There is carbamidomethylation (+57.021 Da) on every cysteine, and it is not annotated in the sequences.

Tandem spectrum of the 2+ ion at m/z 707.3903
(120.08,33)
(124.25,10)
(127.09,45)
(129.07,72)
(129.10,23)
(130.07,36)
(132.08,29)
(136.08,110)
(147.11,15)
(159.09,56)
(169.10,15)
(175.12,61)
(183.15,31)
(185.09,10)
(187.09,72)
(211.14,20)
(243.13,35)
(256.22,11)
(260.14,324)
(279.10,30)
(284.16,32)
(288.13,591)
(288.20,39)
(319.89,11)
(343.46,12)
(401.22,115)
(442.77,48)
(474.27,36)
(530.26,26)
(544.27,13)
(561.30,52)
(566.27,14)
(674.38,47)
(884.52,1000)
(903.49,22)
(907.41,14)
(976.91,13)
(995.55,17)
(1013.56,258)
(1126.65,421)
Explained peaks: 159.09 immonium W, 175.12 y1, 183.15 int(PL-CO), 211.14 int(PL), 243.13 int(LE), 260.14 a2, 288.13 b2, 288.20 y2, 401.22 b3, 442.77 y8 2+, 474.27 y4, 530.26 b4, 544.27 y5-NH3, 561.30 y5, 674.38 y6, 884.52 y8, 995.55 y9-H2O, 1013.56 y9, 1126.65 y10
First choice: TWLEPLLSGEIR (0.99)
Modifications: none
Chemical formula: C65H104N16O19
Monoisotopic mass: 1412.7664 Da
Explained intensity: 84%
Bonds covered: 8 of 11
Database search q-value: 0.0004
Measured neutral mass: 1412.766 Da

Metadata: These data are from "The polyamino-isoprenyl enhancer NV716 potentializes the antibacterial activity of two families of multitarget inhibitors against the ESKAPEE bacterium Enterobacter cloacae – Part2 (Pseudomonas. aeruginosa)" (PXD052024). Organism(s): Pseudomonas aeruginosa BWHPSA046. The sample: strain: PAO1; material: total cell lysate; extract: streptavidin enrichment of desthiobiotin-clicked proteins. The protease here was trypsin. The instrument used was Q Exactive Plus. The software merged each recognised isotope cluster into one peak at charge 1.